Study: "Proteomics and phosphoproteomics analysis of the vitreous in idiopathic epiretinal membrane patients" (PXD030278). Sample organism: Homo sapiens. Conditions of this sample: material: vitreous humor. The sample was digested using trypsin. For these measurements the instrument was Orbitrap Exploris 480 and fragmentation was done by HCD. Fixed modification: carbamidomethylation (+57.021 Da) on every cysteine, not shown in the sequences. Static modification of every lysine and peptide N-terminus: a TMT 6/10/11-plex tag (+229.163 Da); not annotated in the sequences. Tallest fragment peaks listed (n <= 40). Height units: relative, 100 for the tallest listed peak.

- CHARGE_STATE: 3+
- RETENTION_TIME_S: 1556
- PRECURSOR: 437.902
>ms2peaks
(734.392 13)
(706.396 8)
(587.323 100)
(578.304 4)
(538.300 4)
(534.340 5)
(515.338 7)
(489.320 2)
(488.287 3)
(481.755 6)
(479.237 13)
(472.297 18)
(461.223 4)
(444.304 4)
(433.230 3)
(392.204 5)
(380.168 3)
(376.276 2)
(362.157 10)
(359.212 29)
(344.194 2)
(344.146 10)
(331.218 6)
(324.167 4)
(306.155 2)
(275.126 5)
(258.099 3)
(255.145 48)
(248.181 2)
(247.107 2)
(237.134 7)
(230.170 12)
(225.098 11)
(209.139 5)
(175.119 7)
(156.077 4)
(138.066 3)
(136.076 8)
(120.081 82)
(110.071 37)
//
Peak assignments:
* 255.145 = y(2)
* 392.204 = y(3)
* 479.237 = y(4)
* 578.304 = y(5)
* 359.212 = b(1)
* 472.297 = b(2)
* 587.323 = b(3)
* 734.392 = b(4)
* 237.134 = y(2)-H2O
* 461.223 = y(4)-H2O
* 331.218 = a(1)
* 444.304 = a(2)
* 706.396 = a(4)
* 225.098 = internal-SH
* 275.126 = internal-HH
* 306.155 = internal-VSH-H2O
* 324.167 = internal-VSH
* 344.146 = internal-SHH-H2O
* 362.157 = internal-SHH
* 110.071 = imm. H
* 120.081 = imm. F
* 230.170 = tag ion
Hits:
1. ELDFVSHHV	0.99
Share of listed intensity explained: 86%
Cleavages seen: 7 of 8
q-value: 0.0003
Source protein: Nucleobindin-1 (NUCB1, Q02818)
Position in protein: 88-96
Organism: Homo sapiens
Termini: one end was not made by the enzyme
Stretches of unproven order: H8-V9